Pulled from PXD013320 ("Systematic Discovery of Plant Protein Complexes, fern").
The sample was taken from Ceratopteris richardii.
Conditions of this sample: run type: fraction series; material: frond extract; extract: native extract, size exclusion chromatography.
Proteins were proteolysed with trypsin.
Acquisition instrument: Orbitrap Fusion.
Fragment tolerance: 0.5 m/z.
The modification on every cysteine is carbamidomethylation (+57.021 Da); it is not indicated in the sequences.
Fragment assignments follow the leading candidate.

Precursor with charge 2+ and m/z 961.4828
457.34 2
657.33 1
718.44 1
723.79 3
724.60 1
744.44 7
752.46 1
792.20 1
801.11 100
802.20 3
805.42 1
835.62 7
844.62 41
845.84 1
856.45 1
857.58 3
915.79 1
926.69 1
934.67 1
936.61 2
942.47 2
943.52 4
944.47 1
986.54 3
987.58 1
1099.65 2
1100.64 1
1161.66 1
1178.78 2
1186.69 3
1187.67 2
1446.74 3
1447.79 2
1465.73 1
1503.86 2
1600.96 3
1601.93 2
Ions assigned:
mz,ion
457.34,y3 +FYK
744.44,y6 +SSI
857.58,y7 +I
986.54,y8 +E
1099.65,y9 +L
1186.69,y10 +S
1446.74,y12 +PY
1600.96,y14 +PG
801.11,y14(2+)
844.62,y15(2+) +S
835.62,y15-H2O(2+)
718.44,b7-H2O
805.42,b8-H2O
987.58,y8 M+1
1100.64,y9 M+1
1187.67,y10 M+1
1601.93,y14 M+1
What it could be:
- SFSPGPYSLEISSIFYK [near certain, 99%]
PTMs: none
Molecular formula: C92H132N18O27
Precursor error: +0.1 ppm
Explained intensity: 85%
From protein: Lipoxygenase (KP509_38G012900, A0A8T2Q1X5)
Residues: 613-629
Protein's organism: Ceratopteris richardii
Order not shown by the fragments: S1-F2, P4-G5, P6-Y7, S12-I14, F15-K17